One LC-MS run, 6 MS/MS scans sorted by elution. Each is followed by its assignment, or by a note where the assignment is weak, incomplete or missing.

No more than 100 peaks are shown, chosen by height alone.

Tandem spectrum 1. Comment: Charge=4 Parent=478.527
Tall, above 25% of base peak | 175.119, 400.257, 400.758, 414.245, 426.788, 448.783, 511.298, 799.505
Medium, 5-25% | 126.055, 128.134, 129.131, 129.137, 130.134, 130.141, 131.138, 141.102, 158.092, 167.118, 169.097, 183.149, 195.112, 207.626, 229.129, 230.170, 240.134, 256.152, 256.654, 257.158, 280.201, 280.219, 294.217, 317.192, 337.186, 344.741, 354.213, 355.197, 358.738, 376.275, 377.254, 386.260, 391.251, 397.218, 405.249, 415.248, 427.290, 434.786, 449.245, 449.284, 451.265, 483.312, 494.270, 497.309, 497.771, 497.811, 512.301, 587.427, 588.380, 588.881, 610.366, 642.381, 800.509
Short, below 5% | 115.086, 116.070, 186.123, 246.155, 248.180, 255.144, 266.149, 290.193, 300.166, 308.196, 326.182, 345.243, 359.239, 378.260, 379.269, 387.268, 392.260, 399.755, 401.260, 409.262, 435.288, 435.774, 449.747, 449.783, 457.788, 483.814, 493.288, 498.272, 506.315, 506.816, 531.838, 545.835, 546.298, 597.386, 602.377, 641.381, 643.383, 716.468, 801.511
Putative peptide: (tmt)-K(tmt)ET(ph)PPPLVPPAAR
P(correct): 99%
Elemental formula: C79[13C]8H146N19[15N]2O24P; Matched intensity: 75%; Organism: Homo sapiens; Observed mass: 1910.079 Da
Identified fragments:
128.134 → tag reporter
129.131 → tag reporter
129.137 → tag reporter
130.134 → tag reporter
130.141 → tag reporter
131.138 → tag reporter
141.102 → int(PA-CO)
158.092 → y1-NH3
167.118 → int(PP-CO)
169.097 → int(PA)
175.119 → y1
195.112 → int(PP)
207.626 → y4 2+
229.129 → y2-NH3
230.170 → tag ion
240.134 → int(PAA)
246.155 → y2
256.152 → y5 2+
256.654 → y5 2+ isotope
257.158 → y5 2+ 2nd isotope
266.149 → int(PPA)
294.217 → b1 2+
300.166 → y3-NH3
308.196 → int(PPL)
317.192 → y3
337.186 → int(PPAA)
358.738 → b2 2+
359.239 → b2 2+ isotope
397.218 → y4-NH3
400.257 → b3-H3PO4 2+
400.758 → b3-H3PO4 2+ isotope
401.260 → b3-H3PO4 2+ 2nd isotope
405.249 → int(PPPL)
414.245 → y4
415.248 → y4 isotope
448.783 → b4-H3PO4 2+
449.245 → b3 2+
449.284 → b4-H3PO4 2+ isotope
449.747 → b3 2+ isotope
449.783 → b4-H3PO4 2+ 2nd isotope
494.270 → y5-NH3
497.309 → b5-H3PO4 2+
497.771 → b4 2+
497.811 → b5-H3PO4 2+ isotope
498.272 → b4 2+ isotope
511.298 → y5
512.301 → y5 isotope
545.835 → b6-H3PO4 2+
546.298 → b5 2+
587.427 → b1
602.377 → b7-H3PO4 2+
610.366 → y6
716.468 → b2
799.505 → b3-H3PO4
800.509 → b3-H3PO4 isotope
801.511 → b3-H3PO4 2nd isotope

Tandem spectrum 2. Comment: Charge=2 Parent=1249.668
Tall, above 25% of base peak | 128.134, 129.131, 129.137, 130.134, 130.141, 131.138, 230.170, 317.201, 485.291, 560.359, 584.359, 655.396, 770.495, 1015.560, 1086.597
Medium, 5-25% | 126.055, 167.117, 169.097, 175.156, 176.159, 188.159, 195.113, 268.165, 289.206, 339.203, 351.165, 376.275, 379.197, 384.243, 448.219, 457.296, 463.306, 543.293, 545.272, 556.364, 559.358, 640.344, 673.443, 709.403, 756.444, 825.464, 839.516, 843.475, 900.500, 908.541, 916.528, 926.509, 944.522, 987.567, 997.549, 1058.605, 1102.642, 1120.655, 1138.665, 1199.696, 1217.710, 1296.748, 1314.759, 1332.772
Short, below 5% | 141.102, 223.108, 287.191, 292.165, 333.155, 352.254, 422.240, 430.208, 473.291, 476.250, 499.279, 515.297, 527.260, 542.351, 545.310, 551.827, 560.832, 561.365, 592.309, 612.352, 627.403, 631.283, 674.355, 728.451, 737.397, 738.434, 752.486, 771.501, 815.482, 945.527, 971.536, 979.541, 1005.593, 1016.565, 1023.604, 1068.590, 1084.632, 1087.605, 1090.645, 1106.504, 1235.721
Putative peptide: (tmt)-SPAVATSTAAPPPPSS(ph)PLPSK(tmt)
P(correct): 98%
Elemental formula: C103[13C]8H183N24[15N]2O36P; Matched intensity: 78%; Organism: Homo sapiens; Observed mass: 2497.321 Da
Identified fragments:
128.134 → tag reporter
129.131 → tag reporter
129.137 → tag reporter
130.134 → tag reporter
130.141 → tag reporter
131.138 → tag reporter
141.102 → int(PA-CO)
167.117 → int(PP-CO)
169.097 → int(PA)
195.113 → int(PP)
230.170 → tag ion
268.165 → int(PAV)
289.206 → a1
292.165 → int(PPP)
317.201 → b1
339.203 → int(PAVA)
376.275 → y1
379.197 → int(PPPS)
457.296 → a3
463.306 → y2
476.250 → int(PPPPS)
485.291 → b3
542.351 → y3-H2O
556.364 → a4
560.359 → y3
561.365 → y3 isotope
584.359 → b4
627.403 → a5
655.396 → b5
673.443 → y4
728.451 → a6
738.434 → b6-H2O
752.486 → y5-H2O
756.444 → b6
770.495 → y5
771.501 → y5 isotope
815.482 → a7
825.464 → b7-H2O
839.516 → y6-H3PO4
843.475 → b7
916.528 → a8
926.509 → b8-H2O
944.522 → b8
945.527 → b8 isotope
987.567 → a9
997.549 → b9-H2O
1015.560 → b9
1016.565 → b9 isotope
1023.604 → y8-H3PO4
1058.605 → a10
1068.590 → b10-H2O
1086.597 → b10
1087.605 → b10 isotope
1120.655 → y9-H3PO4
1217.710 → y10-H3PO4
1314.759 → y11-H3PO4

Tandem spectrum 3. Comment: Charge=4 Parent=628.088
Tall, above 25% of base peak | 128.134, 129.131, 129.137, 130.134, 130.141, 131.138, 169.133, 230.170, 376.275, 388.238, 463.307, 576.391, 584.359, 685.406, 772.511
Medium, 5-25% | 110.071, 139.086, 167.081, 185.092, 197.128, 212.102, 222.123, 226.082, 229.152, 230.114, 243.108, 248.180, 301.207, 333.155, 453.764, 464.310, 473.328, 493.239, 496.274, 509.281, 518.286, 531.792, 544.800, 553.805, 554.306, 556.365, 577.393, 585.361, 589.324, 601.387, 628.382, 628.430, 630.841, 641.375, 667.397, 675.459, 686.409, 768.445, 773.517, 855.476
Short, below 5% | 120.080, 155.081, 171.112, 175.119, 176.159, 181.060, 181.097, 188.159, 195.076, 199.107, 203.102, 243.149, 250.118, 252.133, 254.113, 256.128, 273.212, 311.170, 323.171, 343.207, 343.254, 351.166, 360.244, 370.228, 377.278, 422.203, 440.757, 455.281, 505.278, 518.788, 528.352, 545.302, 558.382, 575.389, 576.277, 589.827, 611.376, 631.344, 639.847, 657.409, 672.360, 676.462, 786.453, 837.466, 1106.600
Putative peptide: (tmt)-ASPVTTS(ph)PTAATTQNPVLSK(tmt)
P(correct): 90%
Elemental formula: C100[13C]8H184N25[15N]2O38P; Matched intensity: 74%; Organism: Homo sapiens; Observed mass: 2508.323 Da
Identified fragments:
128.134 → tag reporter
129.131 → tag reporter
129.137 → tag reporter
130.134 → tag reporter
130.141 → tag reporter
131.138 → tag reporter
167.081 → int(SP-H2O)
169.133 → int(PV-CO)
171.112 → int(PT-CO)
181.097 → int(PT-H2O)
185.092 → int(SP)
197.128 → int(PV)
199.107 → int(PT)
203.102 → int(TT)
212.102 → int(NP)
230.114 → int(TQ)
230.170 → tag ion
243.108 → int(QN)
273.212 → a1
301.207 → b1
311.170 → int(NPV)
360.244 → a2
370.228 → b2-H2O
376.275 → y1
377.278 → y1 isotope
388.238 → b2
463.307 → y2
464.310 → y2 isotope
556.365 → a4
558.382 → y3-H2O
576.391 → y3
577.393 → y3 isotope
584.359 → b4
585.361 → b4 isotope
657.409 → a5
667.397 → b5-H2O
675.459 → y4
676.462 → y4 isotope
685.406 → b5
686.409 → b5 isotope
768.445 → b6-H2O
772.511 → y5
773.517 → y5 isotope
786.453 → b6
855.476 → b7-H3PO4

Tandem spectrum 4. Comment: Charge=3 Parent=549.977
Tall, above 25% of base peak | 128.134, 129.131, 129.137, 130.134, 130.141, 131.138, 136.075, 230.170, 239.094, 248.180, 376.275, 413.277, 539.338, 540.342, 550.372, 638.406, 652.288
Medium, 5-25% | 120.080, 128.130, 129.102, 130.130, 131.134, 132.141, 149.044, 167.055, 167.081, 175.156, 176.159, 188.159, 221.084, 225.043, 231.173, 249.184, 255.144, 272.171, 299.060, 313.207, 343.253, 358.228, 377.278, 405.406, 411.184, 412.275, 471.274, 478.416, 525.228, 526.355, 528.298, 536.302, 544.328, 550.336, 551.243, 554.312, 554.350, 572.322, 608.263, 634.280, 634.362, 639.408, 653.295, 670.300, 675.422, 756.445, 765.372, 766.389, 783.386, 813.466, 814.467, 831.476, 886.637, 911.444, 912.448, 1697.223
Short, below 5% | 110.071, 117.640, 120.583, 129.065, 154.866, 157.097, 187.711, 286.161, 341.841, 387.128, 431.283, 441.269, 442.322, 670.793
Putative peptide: (tmt)-T(ph)GTTIAGVVYK(tmt)
P(correct): 90%
Lower-ranked matches: (tmt)-TGT(ph)TIAGVVYK(tmt) (confidence 10%)
Localization is not certain.
Elemental formula: C66[13C]8H125N14[15N]2O23P; Matched intensity: 64%; Organism: Homo sapiens; Observed mass: 1646.909 Da
Identified fragments under the best match:
128.130 → tag reporter
128.134 → tag reporter
129.131 → tag reporter
129.137 → tag reporter
130.130 → tag reporter
130.134 → tag reporter
130.141 → tag reporter
131.134 → tag reporter
131.138 → tag reporter
132.141 → tag reporter isotope
136.075 → imm Y
230.170 → tag ion
231.173 → tag ion isotope
376.275 → y1
377.278 → y1 isotope
411.184 → b1
471.274 → b3-H3PO4
539.338 → y2
540.342 → y2 isotope
572.322 → b4-H3PO4
638.406 → y3
639.408 → y3 isotope
652.288 → b4-H2O
653.295 → b4-H2O isotope
670.300 → b4
756.445 → b6-H3PO4
765.372 → b5-H2O
783.386 → b5
813.466 → b7-H3PO4
814.467 → b7-H3PO4 isotope
911.444 → b7
912.448 → b7 isotope

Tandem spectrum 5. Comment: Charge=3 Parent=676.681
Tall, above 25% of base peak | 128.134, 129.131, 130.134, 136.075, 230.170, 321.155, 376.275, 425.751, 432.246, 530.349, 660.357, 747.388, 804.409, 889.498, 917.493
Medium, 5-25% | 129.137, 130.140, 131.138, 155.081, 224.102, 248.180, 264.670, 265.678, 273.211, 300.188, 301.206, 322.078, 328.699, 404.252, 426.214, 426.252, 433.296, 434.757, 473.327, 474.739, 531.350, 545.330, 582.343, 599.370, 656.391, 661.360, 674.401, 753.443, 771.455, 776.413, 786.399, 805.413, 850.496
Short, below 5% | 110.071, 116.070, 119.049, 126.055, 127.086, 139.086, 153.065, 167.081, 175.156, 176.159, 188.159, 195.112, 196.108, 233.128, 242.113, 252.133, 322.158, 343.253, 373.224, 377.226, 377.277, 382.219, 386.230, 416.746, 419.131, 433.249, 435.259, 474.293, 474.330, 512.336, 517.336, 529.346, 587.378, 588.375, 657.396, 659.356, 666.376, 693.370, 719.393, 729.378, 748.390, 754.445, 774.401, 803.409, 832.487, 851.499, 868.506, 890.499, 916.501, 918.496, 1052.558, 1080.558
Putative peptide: (tmt)-AMLDSGIYPPGS(ph)PGK(tmt)
P(correct): 99%
Elemental formula: C82[13C]8H145N18[15N]2O28PS; Matched intensity: 84%; Organism: Homo sapiens; Observed mass: 2027.021 Da
Identified fragments:
127.086 → int(PG-CO)
128.134 → tag reporter
129.131 → tag reporter
129.137 → tag reporter
130.134 → tag reporter
130.140 → tag reporter
131.138 → tag reporter
136.075 → imm Y
155.081 → int(PG)
195.112 → int(PP)
230.170 → tag ion
252.133 → int(PPG)
265.678 → y3 2+
273.211 → a1
300.188 → y4-H3PO4 2+
301.206 → b1
322.078 → int(PGS(ph))
328.699 → y5-H3PO4 2+
376.275 → y1
377.226 → y6-H3PO4 2+
377.277 → y1 isotope
404.252 → a2
419.131 → int(PPGS(ph))
425.751 → y7-H3PO4 2+
426.214 → y6 2+
426.252 → y7-H3PO4 2+ isotope
432.246 → b2
433.249 → b2 isotope
433.296 → y2
474.739 → y7 2+
512.336 → y3-H2O
517.336 → a3
530.349 → y3
531.350 → y3 isotope
545.330 → b3
599.370 → y4-H3PO4
656.391 → y5-H3PO4
657.396 → y5-H3PO4 isotope
660.357 → b4
661.360 → b4 isotope
693.370 → y12-H3PO4 2+
719.393 → a5
729.378 → b5-H2O
747.388 → b5
748.390 → b5 isotope
753.443 → y6-H3PO4
754.445 → y6-H3PO4 isotope
776.413 → a6
786.399 → b6-H2O
804.409 → b6
805.413 → b6 isotope
850.496 → y7-H3PO4
851.499 → y7-H3PO4 isotope
889.498 → a7
890.499 → a7 isotope
917.493 → b7
918.496 → b7 isotope
1052.558 → a8
1080.558 → b8

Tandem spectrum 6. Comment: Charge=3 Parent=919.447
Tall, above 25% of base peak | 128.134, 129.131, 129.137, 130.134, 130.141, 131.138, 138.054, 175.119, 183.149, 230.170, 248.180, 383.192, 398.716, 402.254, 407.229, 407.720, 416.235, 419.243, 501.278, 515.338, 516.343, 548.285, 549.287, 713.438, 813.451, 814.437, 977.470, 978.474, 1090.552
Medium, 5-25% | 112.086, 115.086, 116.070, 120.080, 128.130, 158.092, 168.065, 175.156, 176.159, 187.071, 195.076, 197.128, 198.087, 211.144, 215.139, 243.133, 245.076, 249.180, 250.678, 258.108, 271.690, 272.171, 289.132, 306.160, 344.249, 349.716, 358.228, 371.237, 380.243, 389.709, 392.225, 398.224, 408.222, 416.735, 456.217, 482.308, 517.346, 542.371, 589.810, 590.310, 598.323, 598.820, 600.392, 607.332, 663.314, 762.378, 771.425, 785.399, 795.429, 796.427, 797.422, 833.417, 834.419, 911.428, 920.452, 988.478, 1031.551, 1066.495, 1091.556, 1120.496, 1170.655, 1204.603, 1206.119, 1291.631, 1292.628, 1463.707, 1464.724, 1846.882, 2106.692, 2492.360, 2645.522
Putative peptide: (tmt)-RRSS(ph)DPLGDTASNLGSAVDELMR
P(correct): 50%
Lower-ranked matches: (tmt)-RRS(ph)SDPLGDTASNLGSAVDELMR (confidence 45%)
Localization is not certain.
Organism: Homo sapiens; Observed mass: 2755.319 Da
Identified fragments under the best match:
112.086 → imm R-NH3
128.130 → tag reporter
128.134 → tag reporter
129.131 → tag reporter
129.137 → tag reporter
130.134 → tag reporter
130.141 → tag reporter
131.138 → tag reporter
158.092 → y1-NH3
175.119 → y1
230.170 → tag ion
271.690 → b2 2+
289.132 → y2-NH3
306.160 → y2
349.716 → b4-H3PO4 2+
383.192 → int(DPLG)
407.229 → b5-H3PO4 2+
419.243 → y3
456.217 → b5 2+
542.371 → b2
548.285 → y4
549.287 → y4 isotope
598.323 → b9-H3PO4 2+
598.820 → b9-H3PO4 2+ isotope
663.314 → y5
762.378 → y6
813.451 → b5-H3PO4
833.417 → y7
834.419 → y7 isotope
911.428 → b5
977.470 → y9
978.474 → y9 isotope
1090.552 → y10
1091.556 → y10 isotope
1204.603 → y11
1291.631 → y12
1292.628 → y12 isotope
1463.707 → y14

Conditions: Sampled organism(s): Homo sapiens. Conditions of this sample: strain: KKU-213; material: biliary tract cancer cells; extract: IMAC phosphopeptide enrichment. The sample was digested using trypsin. Mass spectrometer: Q Exactive.